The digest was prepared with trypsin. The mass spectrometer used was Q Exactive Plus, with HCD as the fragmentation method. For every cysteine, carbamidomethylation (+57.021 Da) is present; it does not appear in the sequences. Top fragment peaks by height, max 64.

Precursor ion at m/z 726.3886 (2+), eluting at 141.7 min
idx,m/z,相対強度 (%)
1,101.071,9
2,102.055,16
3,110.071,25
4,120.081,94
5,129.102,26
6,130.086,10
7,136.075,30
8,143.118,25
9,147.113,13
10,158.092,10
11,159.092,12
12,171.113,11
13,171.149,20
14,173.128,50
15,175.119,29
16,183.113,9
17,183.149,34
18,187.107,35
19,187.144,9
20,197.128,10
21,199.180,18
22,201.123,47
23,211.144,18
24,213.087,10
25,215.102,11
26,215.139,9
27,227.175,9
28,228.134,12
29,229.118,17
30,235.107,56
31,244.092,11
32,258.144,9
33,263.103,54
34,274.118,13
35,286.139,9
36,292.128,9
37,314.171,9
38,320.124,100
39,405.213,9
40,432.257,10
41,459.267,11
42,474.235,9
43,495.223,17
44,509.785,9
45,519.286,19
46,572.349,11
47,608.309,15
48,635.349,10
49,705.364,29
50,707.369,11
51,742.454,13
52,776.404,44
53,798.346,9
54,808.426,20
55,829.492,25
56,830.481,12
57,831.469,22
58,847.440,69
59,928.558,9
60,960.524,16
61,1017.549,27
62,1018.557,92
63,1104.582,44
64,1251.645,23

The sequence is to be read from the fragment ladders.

The neutral mass of the precursor (m/z 726.3886, 2+) is 1450.763 Da.

y series read C-terminus first; origin at water plus a proton (19.018):
y1 175.119: +156.101 = R
y(n) 432.257: +257.138 = a gap consistent with E + K, or R + T
y(n) 519.286: +87.029 = S
y(n) 705.364: +186.078 = W
y(n) 776.404: +71.040 = A
y(n) 847.440: +71.036 = A
y(n) 960.524: +113.084 = L/I
y(n) 1017.549: +57.025 = G
y(n) 1104.582: +87.033 = S
y(n) 1251.645: +147.063 = F
Final y -> MH+: 200.12 = a gap consistent with L/I + S, or T + V

Partial sequence: [200.12 Da]FSGLAAWS[257.138 Da]R. Leu and Ile weigh the same, so both are written L.

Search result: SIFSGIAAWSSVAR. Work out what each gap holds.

200.12 = SI (calculated 200.116)
257.138 = SVA (calculated 257.138)
The whole peptide comes to 1450.757 Da, against 1450.763 measured.

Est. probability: 99%
Fragment ions:
175.119  y1
432.257  y4
519.286  y5
705.364  y6
776.404  y7
847.440  y8
960.524  y9
1017.549  y10
1104.582  y11
1251.645  y12
201.123  b2
158.092  y1-NH3
183.113  b2-H2O
474.235  b5-H2O
173.128  a2
258.144  int. SGI
274.118  int. FSG-H2O
292.128  int. FSG
405.213  int. IFSG
120.081  immonium F
159.092  immonium W